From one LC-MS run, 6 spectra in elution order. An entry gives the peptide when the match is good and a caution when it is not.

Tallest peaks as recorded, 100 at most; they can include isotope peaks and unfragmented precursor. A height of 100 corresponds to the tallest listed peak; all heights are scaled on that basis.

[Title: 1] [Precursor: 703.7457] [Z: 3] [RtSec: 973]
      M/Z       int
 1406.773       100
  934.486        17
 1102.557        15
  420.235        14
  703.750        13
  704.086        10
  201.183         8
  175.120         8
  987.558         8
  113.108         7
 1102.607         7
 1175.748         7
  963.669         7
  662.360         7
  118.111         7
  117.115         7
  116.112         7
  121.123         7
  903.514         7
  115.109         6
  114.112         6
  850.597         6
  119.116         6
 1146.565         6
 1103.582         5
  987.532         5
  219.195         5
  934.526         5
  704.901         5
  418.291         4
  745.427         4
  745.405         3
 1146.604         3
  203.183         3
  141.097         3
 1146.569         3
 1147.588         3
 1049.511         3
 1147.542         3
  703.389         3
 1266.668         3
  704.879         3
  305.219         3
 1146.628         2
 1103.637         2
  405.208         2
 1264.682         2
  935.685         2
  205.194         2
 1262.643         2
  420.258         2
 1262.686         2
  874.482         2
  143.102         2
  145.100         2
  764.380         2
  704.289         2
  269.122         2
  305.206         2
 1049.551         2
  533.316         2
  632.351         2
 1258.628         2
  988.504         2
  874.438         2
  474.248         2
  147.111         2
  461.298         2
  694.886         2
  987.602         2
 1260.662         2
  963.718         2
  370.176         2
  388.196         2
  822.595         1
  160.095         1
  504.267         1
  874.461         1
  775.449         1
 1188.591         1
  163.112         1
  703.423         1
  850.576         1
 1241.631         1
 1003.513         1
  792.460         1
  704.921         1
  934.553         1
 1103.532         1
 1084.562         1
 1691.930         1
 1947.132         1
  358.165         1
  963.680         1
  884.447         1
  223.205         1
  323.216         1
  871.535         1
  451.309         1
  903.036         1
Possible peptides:
* (itraq8)-LK(itraq8)LPN(deam)GITTSAQTR (0.99)
Molecular formula: C78[13C]14H161N25[15N]2O28; Explained intensity: 28%; Order not shown by the fragments: G6-I7, T8-T13
What each peak is:
reporter ion	113.108
reporter ion	114.112
reporter ion	115.109
reporter ion	116.112
reporter ion	117.115
reporter ion	118.111
reporter ion	119.116
y1	175.120
b1	418.291
p^3	703.750
p^3 iso1	704.086
y7	764.380
a2	822.595
b2	850.597
y9	934.486
a3	935.685
b3	963.680
y10	1049.511
y11	1146.569
b5	1175.748
y12-18	1241.631
y13	1691.930

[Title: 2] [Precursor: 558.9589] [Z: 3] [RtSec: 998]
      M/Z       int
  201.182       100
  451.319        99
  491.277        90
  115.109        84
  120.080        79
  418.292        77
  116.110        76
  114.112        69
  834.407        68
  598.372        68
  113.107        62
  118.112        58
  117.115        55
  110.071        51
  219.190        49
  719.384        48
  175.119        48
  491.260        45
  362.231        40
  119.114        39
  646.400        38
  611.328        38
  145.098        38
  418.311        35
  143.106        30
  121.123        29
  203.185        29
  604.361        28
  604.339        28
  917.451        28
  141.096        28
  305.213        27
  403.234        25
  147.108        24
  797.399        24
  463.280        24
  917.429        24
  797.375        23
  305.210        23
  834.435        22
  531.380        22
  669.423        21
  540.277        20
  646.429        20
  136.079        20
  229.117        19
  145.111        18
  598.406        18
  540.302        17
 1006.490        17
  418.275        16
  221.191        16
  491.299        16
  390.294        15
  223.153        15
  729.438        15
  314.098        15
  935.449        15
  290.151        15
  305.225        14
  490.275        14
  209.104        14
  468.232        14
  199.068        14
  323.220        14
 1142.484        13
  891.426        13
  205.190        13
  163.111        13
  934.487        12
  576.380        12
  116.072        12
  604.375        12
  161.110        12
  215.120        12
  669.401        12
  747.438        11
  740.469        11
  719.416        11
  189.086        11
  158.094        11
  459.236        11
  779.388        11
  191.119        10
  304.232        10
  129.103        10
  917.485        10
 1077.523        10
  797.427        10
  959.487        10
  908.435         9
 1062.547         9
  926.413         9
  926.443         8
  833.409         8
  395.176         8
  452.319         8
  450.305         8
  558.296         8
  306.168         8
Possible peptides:
* (itraq8)-LLDTEGEAHLDR via the M+2 peak (0.99)
Molecular formula: C64[13C]7H117N20[15N]O25; Explained intensity: 34%; Order not shown by the fragments: G6-E7, A8-H9
What each peak is:
H immonium	110.071
reporter ion	113.107
reporter ion	114.112
reporter ion	115.109
reporter ion	116.110
reporter ion	117.115
reporter ion	118.112
reporter ion	119.114
y1-17	158.094
y1	175.119
y2	290.151
tag ion	305.213
y5^2	306.168
a1	390.294
y3	403.234
b1	418.292
b2	531.380
p^3	558.296
y5	611.328
b3	646.400
b4-18	729.438
y7-18	779.388
y7	797.399
y8-18	908.435
y8	926.443
b7	1062.547

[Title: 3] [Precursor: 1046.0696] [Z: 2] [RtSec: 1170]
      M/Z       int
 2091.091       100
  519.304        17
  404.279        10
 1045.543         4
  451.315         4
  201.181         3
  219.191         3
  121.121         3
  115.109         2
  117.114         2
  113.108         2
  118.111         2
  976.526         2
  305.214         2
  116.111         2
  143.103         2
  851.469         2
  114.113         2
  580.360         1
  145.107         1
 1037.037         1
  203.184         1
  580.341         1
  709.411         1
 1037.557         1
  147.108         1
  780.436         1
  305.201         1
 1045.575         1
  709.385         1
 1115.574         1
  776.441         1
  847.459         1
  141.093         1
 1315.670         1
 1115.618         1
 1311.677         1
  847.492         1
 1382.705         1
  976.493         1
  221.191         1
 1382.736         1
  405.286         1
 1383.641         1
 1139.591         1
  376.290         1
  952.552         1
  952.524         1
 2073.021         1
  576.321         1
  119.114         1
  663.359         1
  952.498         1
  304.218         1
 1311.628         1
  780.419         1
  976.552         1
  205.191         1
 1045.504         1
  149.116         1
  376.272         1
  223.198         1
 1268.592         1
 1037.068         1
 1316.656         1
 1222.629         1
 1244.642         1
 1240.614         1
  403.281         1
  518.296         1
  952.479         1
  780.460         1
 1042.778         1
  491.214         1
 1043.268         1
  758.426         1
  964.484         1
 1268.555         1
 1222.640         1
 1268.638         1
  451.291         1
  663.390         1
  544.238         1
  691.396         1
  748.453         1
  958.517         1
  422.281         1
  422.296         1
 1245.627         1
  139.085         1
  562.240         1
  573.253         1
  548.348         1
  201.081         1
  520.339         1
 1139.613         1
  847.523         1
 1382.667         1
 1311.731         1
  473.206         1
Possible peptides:
* (itraq8)-VN(deam)GSLAEYTAAEEK(itraq8) (0.90)
Molecular formula: C77[13C]14H147N21[15N]2O32; Explained intensity: 77%; Order not shown by the fragments: none
What each peak is:
reporter ion	113.108
reporter ion	114.113
reporter ion	115.109
reporter ion	116.111
reporter ion	117.114
reporter ion	118.111
reporter ion	119.114
reporter ion	121.121
a1	376.290
b1	404.279
b1 iso1	405.286
y1	451.315
b2	519.304
b3	576.321
y2	580.360
b4	663.359
y3-18	691.396
y3	709.411
b5-18	758.426
b5	776.441
y4	780.436
b6	847.492
y5	851.469
y6	952.524
b7-18	958.517
b7	976.526
p-18^2	1037.037
p-17^2	1037.557
y7	1115.574
b8	1139.591
b9-18	1222.629
b9	1240.614
y8	1244.642
b10	1311.677
y9	1315.670
b11	1382.705
p	2091.091

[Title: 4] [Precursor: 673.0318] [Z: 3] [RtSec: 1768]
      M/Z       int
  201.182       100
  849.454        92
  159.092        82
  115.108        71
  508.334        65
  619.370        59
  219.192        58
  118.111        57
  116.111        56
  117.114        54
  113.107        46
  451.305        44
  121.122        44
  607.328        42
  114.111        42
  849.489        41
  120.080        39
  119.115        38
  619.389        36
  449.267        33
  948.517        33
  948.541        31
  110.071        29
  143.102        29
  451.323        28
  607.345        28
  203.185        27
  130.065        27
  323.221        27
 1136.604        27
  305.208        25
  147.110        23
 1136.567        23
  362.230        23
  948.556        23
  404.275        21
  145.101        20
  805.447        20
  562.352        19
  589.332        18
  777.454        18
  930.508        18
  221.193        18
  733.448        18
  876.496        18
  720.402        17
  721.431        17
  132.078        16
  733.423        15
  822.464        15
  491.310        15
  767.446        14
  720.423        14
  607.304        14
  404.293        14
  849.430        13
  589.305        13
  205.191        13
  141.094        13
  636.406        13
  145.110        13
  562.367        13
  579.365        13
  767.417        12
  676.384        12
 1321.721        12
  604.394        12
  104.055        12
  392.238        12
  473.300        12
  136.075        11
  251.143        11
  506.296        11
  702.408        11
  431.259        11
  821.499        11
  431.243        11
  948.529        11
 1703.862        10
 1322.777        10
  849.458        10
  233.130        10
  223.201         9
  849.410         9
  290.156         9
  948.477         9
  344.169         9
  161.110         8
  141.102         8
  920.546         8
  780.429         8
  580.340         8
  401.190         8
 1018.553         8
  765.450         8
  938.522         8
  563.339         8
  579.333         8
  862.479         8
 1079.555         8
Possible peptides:
* (itraq8)-SGGTIEVMGLMQGK(itraq8) via the M+1 peak (0.99)
Molecular formula: C72[13C]14H150N22[15N]2O26S2; Explained intensity: 37%; Order not shown by the fragments: none
What each peak is:
M immonium	104.055
reporter ion	113.107
reporter ion	114.111
reporter ion	115.108
reporter ion	116.111
reporter ion	117.114
reporter ion	118.111
reporter ion	119.115
reporter ion	121.122
b1	392.238
b2-18	431.259
b2	449.267
y1	451.323
y2-17	491.310
b3	506.296
y2	508.334
b4-18	589.332
b4	607.328
y3-17	619.370
y3	636.406
b5-18	702.408
b5	720.423
b5 iso1	721.431
y4	767.446
b6	849.458
b7-18	930.508
b7	948.529
b8	1079.555
b9	1136.604

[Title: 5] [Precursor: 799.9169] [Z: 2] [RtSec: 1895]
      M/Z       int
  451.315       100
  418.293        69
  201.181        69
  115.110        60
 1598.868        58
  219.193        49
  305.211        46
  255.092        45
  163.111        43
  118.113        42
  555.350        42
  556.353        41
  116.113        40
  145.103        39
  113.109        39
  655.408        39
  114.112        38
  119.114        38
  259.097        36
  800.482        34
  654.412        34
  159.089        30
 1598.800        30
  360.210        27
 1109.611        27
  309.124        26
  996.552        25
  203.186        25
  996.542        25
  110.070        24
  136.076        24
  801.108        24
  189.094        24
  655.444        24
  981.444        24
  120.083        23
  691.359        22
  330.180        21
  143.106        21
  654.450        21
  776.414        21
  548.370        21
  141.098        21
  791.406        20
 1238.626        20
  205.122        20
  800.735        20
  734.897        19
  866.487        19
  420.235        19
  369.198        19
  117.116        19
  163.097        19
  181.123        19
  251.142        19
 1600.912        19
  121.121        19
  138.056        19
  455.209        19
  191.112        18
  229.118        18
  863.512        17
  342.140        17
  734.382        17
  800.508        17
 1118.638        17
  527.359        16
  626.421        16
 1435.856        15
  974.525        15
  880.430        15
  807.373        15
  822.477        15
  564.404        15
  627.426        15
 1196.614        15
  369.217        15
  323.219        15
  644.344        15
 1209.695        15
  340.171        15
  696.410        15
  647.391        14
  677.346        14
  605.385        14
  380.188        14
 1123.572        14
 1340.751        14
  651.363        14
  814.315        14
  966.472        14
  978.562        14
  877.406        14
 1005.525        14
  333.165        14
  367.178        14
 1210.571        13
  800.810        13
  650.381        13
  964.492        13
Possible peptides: unknown

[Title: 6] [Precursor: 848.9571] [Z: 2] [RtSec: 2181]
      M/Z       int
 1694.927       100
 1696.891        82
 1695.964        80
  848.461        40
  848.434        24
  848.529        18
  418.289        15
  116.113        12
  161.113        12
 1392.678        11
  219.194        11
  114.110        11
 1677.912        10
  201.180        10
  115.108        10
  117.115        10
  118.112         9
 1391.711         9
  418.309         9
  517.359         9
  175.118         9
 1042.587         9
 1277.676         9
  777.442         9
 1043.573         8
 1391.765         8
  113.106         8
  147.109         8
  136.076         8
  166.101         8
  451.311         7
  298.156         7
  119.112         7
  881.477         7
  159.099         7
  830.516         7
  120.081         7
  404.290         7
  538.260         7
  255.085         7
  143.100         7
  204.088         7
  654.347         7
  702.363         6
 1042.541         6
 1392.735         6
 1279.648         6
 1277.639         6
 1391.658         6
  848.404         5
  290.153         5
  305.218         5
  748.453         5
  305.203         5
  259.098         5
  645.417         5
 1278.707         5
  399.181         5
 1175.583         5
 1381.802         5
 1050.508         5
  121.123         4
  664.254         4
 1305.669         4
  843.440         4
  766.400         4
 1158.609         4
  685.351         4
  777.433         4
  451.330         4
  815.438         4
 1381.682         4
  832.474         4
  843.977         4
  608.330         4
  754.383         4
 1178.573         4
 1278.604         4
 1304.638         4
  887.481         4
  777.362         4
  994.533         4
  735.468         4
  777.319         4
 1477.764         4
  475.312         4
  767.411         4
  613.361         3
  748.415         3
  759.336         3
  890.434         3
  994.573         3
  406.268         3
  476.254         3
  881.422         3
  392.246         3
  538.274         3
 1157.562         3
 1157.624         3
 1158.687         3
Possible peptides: unknown

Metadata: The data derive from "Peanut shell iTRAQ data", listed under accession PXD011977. The sample under study is from Arachis hypogaea. Sample conditions: run type: fraction series; material: shell; extract: high-pH reversed-phase peptide fraction; itraq channels: mixed treatment conditions. enzyme=trypsin. Instrument | TripleTOF 5600.